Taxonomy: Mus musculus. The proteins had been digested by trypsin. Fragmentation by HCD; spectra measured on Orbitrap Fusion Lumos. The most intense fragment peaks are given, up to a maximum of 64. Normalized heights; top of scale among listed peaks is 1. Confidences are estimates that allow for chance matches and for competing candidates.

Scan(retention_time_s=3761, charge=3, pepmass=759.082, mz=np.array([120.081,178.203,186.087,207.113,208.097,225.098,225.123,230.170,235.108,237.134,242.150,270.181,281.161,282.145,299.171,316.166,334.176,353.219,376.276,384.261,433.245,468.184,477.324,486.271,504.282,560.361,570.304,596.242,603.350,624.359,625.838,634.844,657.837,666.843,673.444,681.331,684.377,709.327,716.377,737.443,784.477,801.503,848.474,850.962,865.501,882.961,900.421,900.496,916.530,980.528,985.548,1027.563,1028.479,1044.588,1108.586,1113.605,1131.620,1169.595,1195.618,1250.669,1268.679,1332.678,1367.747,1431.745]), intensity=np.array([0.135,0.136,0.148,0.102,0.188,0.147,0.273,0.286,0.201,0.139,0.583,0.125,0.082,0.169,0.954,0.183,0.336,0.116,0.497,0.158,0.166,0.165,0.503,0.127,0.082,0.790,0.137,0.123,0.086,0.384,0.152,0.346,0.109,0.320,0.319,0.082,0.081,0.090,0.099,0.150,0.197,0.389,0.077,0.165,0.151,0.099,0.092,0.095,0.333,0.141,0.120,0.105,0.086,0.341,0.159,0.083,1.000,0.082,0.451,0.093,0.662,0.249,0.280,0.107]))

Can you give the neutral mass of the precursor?
2274.224 Da [(m/z − 1.00728) × 3].

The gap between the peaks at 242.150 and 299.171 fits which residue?
Taking the difference yields 57.021, in agreement with glycine (G), residue mass 57.021.

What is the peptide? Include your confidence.
LQGLVSFVVHSQDQIM[Oxidation]TK[TMT6plex]
Estimated confidence: 99%

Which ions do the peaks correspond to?
y1 = 376.276, y2 = 477.324, y3 = 624.359, y4 = 737.443, y5 = 865.501, y6 = 980.528, y7 = 1108.586, y8 = 1195.618, y9 = 1332.678, y9 2+ = 666.843, y10 = 1431.745, y10 2+ = 716.377, y13 2+ = 882.961, b2 = 242.150, b3 = 299.171, y3-CH4SO = 560.361, y4-CH4SO = 673.444, y5-CH4SO = 801.503, y5-NH3 = 848.474, y6-CH4SO = 916.530, y7-CH4SO = 1044.588, y8-CH4SO = 1131.620, y9-CH4SO = 1268.679, y9-CH4SO 2+ = 634.844, y9-H2O 2+ = 657.837, y10-CH4SO = 1367.747, y10-CH4SO 2+ = 684.377, y13-CH4SO 2+ = 850.962, b2-NH3 = 225.123, b3-H2O = 281.161, b3-NH3 = 282.145, internal-GLV = 270.181, internal-VSF-H2O = 316.166, internal-VSF = 334.176, internal-VSFV = 433.245, internal-HSQD = 468.184, imm. F = 120.081, cleaved tag = 230.170

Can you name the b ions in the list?
b2 and b3.